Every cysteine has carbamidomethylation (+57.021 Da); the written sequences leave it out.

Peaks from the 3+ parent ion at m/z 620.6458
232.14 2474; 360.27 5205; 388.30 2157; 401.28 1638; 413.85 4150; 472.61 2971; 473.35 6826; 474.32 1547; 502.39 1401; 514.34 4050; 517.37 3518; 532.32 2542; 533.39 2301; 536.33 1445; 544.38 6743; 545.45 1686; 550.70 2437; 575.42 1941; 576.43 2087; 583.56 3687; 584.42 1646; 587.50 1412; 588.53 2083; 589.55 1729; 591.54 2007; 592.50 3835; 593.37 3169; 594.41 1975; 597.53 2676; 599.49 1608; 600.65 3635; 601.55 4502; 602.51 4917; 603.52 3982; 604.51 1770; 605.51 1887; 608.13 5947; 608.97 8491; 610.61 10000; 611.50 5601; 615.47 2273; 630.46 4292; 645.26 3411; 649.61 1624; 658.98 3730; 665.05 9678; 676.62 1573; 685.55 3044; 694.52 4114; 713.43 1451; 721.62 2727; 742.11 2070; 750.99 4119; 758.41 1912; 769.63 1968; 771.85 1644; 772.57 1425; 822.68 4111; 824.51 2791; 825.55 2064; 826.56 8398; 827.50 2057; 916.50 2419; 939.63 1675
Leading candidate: DTTTIIDGVGEE(me)AAIQGR
Certainty: moderate
Competing matches: DTTTIIDGVGE(me)EAAIQGR (very low)
Too few site-determining ions to place the modification firmly.
Measured neutral mass: 1858.916 Da
Peak assignments, taking the likeliest candidate:
y2	232.14
y3	360.27
b4-H2O	401.28
y4	473.35
y4 13C	474.32
b5	532.32
y5	544.38
y5 13C	545.45
y11++	550.70
y6	615.47
b6	645.26
b13++	658.98
y13++	665.05
b14-H2O++	685.55
b14++	694.52
y14++	721.62
b15-H2O++	742.11
b15++	750.99
y7	758.41
y15++	771.85
y16++	822.68
b9	916.50

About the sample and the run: Digestion was done with trypsin. Instrument: LTQ Orbitrap Velos. Expect fragment mass errors of up to 0.5 m/z.